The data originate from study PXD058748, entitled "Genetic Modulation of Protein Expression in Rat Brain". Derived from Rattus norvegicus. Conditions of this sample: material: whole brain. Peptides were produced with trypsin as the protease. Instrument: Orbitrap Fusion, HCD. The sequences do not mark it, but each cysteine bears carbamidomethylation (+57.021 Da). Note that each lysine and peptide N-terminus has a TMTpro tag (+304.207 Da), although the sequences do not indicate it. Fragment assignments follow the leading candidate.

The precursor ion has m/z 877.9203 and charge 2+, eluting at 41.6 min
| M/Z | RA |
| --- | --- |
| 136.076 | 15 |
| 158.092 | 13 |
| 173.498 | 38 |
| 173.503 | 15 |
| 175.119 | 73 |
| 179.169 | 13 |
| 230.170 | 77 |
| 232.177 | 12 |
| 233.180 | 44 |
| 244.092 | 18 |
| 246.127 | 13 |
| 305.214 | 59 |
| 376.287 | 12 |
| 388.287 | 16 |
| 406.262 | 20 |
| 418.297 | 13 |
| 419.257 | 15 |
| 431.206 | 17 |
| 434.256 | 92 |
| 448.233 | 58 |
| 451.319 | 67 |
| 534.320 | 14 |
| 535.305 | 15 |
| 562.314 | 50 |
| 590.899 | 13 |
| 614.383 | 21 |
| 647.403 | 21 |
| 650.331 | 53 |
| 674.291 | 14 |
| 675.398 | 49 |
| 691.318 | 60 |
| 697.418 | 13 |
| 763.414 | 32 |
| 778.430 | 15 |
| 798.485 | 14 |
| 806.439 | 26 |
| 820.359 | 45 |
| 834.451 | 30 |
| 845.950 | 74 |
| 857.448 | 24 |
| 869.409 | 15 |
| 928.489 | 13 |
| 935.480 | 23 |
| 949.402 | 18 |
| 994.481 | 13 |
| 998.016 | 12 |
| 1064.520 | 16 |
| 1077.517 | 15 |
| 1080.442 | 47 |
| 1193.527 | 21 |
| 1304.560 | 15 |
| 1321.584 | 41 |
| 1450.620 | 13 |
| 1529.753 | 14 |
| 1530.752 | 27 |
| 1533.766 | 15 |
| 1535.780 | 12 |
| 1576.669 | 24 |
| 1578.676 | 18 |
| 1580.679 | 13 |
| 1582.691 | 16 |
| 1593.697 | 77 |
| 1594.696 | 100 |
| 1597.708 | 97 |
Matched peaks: 158.092 is y1-NH3, 175.119 is y1, 305.214 is tag ion, 406.262 is a1, 431.206 is y3-NH3, 434.256 is b1, 448.233 is y3, 534.320 is a2, 562.314 is b2, 647.403 is a3, 674.291 is y5-NH3, 675.398 is b3, 691.318 is y5, 806.439 is b4, 820.359 is y6, 869.409 is precursor-NH3^2, 935.480 is b5, 949.402 is y7, 1064.520 is b6, 1080.442 is y8, 1193.527 is y9, 1304.560 is y10-NH3, 1321.584 is y10, 1450.620 is b9-NH3
Peptide call: EQLMEENECLR
Estimated confidence: near certain
Monoisotopic mass: 1753.8300 Da
Explained intensity: 42%
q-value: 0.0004
From protein: Similar to CG31653-PA, isoform CRA_a (Bltp3b, A6IFS5)
Species: Rattus norvegicus
Stretches of unproven order: N7-E8, C9-L10